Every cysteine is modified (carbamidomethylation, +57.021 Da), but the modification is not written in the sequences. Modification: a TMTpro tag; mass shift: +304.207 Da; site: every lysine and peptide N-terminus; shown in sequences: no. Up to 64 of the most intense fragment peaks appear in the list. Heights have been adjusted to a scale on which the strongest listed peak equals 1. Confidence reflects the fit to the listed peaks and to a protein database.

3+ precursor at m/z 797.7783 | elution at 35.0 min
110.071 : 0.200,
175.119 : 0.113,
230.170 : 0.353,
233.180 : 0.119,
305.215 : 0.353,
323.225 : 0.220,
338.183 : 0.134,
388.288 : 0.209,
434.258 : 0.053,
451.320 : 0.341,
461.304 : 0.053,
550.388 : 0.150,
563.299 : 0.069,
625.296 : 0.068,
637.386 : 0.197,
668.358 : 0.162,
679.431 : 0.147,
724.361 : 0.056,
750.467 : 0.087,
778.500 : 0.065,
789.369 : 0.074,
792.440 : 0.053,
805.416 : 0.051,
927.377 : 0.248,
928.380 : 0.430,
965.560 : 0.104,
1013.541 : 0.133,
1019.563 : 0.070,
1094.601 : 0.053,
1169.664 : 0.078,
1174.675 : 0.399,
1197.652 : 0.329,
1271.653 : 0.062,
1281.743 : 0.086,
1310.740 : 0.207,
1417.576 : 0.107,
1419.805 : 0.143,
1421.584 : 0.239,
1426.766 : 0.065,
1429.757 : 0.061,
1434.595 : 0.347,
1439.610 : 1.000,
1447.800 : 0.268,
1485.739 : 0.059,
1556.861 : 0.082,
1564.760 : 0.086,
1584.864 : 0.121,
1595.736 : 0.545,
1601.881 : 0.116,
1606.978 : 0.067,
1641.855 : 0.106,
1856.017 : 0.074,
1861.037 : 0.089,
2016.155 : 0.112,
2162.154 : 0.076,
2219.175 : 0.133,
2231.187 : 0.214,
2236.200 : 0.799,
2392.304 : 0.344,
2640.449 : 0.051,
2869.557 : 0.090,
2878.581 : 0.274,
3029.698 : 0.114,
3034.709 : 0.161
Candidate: EESSKQESQLGEK, 90%
PTMs: only the fixed ones; Formula: C83[13C]21H174N20[15N]6O36; Theoretical neutral mass: 2390.3111 Da; Precursor error: +0.8 ppm; Backbone bonds with an ion: 8 of 12; Order not fixed by the main ion series: S3-K5, S8-Q9, G11-E12
Ions assigned:
| m/z | ion |
|---|---|
| 305.215 | whole tag |
| 451.320 | y1 |
| 637.386 | y3 |
| 1641.855 | b9 |
| 965.560 | y6 |
| 750.467 | y4 |
| 1169.664 | b5 |
| 563.299 | b2 |
| 1426.766 | b7 |
| 434.258 | b1 |
| 1094.601 | y7 |

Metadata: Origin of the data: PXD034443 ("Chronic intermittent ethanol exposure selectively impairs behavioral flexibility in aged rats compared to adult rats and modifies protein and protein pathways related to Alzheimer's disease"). The biological source of the sample is Rattus norvegicus. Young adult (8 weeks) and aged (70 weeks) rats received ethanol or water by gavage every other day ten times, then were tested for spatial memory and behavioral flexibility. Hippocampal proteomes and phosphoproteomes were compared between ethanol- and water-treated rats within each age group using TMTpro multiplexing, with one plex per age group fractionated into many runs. The sample: material: hippocampus; time: young adult (8 weeks old at start); tmt mix: ethanol gavage and water gavage rats; fraction: 18. Peptides were produced with trypsin as the protease. Run on Q Exactive HF.